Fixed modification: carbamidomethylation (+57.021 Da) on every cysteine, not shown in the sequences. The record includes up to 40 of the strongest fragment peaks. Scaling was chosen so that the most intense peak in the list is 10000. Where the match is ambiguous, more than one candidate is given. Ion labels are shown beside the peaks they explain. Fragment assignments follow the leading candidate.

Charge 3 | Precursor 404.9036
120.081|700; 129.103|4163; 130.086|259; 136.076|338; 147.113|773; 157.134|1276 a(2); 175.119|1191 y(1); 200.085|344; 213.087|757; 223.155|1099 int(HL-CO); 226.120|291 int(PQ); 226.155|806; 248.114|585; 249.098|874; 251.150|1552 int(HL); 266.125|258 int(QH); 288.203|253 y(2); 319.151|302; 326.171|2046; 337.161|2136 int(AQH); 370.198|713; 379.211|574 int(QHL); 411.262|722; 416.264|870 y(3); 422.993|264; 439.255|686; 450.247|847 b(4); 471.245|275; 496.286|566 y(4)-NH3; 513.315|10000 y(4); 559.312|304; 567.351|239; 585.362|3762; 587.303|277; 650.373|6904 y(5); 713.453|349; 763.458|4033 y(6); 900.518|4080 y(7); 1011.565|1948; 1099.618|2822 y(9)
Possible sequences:
  IAQHLHPQIR - 0.99
Formula: C54H89N19O13
Intensity explained: 64%
Bonds covered: 8 of 9
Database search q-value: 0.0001
Measured neutral mass: 1211.689 Da

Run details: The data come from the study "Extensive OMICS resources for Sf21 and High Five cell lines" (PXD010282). Species listed for the study: Spodoptera frugiperda and Trichoplusia ni. Recorded for this sample: strain: High Five; material: cells; extract: tryptic peptides, high pH reversed-phase prefractionated; method: MaxQuant Andromeda peak list, HCD FTMS. Proteolysis: trypsin. The peak lists were processed by MaxQuant, which moves fragments of known charge to their 1+ m/z.